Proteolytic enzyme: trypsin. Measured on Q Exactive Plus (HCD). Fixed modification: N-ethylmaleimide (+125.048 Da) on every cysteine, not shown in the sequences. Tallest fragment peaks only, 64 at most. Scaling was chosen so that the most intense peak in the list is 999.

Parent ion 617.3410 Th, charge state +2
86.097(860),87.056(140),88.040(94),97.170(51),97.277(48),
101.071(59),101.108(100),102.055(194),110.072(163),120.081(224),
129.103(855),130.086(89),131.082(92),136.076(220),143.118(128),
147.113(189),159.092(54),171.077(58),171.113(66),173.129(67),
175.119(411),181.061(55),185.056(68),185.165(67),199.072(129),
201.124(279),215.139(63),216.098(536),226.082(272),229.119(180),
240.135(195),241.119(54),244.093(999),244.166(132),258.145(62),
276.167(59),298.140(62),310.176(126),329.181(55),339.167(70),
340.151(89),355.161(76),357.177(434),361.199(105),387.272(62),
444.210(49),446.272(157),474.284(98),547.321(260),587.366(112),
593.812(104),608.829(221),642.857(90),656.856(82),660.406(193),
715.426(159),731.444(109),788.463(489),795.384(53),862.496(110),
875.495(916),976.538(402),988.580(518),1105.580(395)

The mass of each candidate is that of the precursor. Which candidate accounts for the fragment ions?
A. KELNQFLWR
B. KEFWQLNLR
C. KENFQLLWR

KENFQLLWR, candidate C.

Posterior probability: 0.99
Explained peaks: 86.10: immonium L/I; 87.06: immonium N; 101.07: immonium Q; 101.11: a1; 102.06: immonium E; 120.08: immonium F; 159.09: immonium W; 175.12: y1; 240.14: b2-H2O; 241.12: b2-NH3; 258.15: b2; 355.16: b3-NH3; 361.20: y2; 474.28: y3; 587.37: y4; 608.83: p-NH3(2+); 715.43: y5; 862.50: y6; 976.54: y7; 1105.58: y8
Apparently also in the isolation window: NELSGALTGLTR (2+), giving 244.09: b2; 276.17: y2; 357.18: b3; 444.21: b4; 446.27: y4; 547.32: y5; 660.41: y6; 731.44: y7; 788.46: y8; 875.50: y9; 988.58: y10